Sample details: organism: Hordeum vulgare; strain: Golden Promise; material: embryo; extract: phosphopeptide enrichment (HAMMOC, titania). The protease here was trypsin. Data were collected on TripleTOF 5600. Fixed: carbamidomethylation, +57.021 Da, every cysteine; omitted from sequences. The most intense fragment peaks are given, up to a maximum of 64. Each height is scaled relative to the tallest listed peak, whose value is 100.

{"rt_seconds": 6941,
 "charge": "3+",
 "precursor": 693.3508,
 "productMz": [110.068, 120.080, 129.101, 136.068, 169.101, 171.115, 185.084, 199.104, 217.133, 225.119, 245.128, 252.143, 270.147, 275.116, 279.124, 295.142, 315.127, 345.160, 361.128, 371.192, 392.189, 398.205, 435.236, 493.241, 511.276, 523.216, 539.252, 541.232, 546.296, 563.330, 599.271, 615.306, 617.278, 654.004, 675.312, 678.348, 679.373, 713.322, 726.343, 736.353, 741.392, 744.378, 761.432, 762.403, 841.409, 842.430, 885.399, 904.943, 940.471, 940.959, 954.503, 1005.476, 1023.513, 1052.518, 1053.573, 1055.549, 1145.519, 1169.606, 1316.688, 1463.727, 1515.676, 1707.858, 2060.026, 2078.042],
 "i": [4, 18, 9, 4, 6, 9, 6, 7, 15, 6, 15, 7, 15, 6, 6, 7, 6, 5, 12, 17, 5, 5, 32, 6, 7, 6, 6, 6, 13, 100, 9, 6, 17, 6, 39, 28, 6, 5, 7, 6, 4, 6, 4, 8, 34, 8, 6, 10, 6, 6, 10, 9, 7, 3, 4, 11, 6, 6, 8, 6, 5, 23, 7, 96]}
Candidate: TPATPFFFNTLYDPYRK
Estimated confidence: secure, 99%
Modified residues: none; Calculated monoisotopic mass: 2077.0309 Da; Precursor mass error: -0.2 ppm; Matched intensity: 63%; Bond coverage: 11 of 16; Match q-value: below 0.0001
Marked peaks:
563.330 y4+
678.348 y5+
841.409 y6+
954.503 y7+
1055.549 y8+
1169.606 y9+
1316.688 y10+
1463.727 y11+
1707.858 y13+
904.943 y14++
940.471 y15++
199.104 b2+
270.147 b3+
371.192 b4+
615.306 b6+
1023.513 b9+
129.101 y1-H2O+
546.296 y4-NH3+
744.378 b7-H2O+
1005.476 b9-H2O+
171.115 a2+
2078.042 p+
217.133 int. PF-CO
245.128 int. PF
295.142 int. FF
493.241 int. TPFF
120.080 F immonium